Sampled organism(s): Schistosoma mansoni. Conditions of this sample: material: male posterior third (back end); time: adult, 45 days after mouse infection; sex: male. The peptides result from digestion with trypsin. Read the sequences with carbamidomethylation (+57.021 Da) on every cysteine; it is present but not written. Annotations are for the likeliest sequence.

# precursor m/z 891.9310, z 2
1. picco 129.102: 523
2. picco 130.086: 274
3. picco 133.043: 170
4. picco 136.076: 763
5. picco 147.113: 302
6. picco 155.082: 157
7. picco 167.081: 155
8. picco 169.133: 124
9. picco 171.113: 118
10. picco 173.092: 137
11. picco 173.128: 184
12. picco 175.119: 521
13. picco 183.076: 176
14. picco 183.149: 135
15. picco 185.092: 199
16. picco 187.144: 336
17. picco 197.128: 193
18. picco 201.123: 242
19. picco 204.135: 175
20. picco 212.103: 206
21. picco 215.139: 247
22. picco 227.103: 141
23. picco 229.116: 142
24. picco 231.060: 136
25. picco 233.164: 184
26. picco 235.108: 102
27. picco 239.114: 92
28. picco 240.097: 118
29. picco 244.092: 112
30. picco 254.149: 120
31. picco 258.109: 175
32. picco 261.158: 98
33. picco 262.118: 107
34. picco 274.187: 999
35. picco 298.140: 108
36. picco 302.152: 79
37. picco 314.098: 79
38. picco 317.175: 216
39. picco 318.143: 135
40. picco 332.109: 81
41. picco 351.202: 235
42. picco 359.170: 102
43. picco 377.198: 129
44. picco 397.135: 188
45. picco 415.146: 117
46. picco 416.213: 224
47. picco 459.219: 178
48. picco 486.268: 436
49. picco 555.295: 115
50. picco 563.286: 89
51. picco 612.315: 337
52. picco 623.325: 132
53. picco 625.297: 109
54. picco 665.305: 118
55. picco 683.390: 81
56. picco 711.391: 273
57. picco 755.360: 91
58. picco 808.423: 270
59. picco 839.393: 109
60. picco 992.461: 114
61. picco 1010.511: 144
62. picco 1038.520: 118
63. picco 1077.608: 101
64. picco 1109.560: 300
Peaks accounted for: 129.10 [y1-H2O], 130.09 [y1-NH3], 147.11 [y1], 231.06 [b2], 314.10 [b3-H2O], 332.11 [b3], 377.20 [y3], 415.15 [b4-H2O], 555.30 [y10(2+)], 808.42 [y7], 1038.52 [y9], 1109.56 [y10]
Shortlist:
1. DDTTQIAMVFANVTEK - 90%
PTMs: none
Calculated monoisotopic mass: 1781.8506 Da
Precursor error: -1.7 ppm
Cleavages seen: 7 of 15
Protein's organism: Schistosoma mansoni
Order taken from the database: T4-I6, M8-V9, F10-V13, T14-E15